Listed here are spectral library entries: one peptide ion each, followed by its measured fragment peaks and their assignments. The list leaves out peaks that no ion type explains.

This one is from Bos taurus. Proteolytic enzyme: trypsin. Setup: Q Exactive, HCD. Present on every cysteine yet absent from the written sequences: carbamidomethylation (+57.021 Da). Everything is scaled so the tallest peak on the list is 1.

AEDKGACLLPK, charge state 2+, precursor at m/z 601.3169
84.045[0.03] = Imm-E-H2O
84.081[0.49] = Imm-K-NH3
86.097[0.39] = Imm-L/I
101.108[0.08] = Imm-K
102.056[0.08] = Imm-E
129.103[0.70] = y1-H2O
130.087[0.11] = y1-NH3
133.044[0.06] = Imm-C(cam)
147.113[0.30] = y1
173.092[0.23] = a2
201.087[0.15] = b2
226.155[0.19] = y2-H2O
244.130[0.12] = internal DK
244.166[1.00] = y2
274.122[0.03] = internal CL
289.097[0.13] = internal GAC
316.116[0.02] = b3
345.161[0.03] = internal ACL
357.251[0.04] = y3
366.652[0.05] = b7 2+
387.207[0.04] = internal CLL
402.181[0.09] = internal GACL
443.765[0.03] = y8 2+
501.286[0.03] = y9 2+
554.253[0.03] = b6-H2O
572.270[0.05] = b6
732.297[0.08] = b7
758.418[0.13] = y7
817.388[0.04] = a8
845.383[0.07] = b8
886.508[0.03] = y8
958.472[0.04] = b9
1001.541[0.04] = y9
Certainty: confident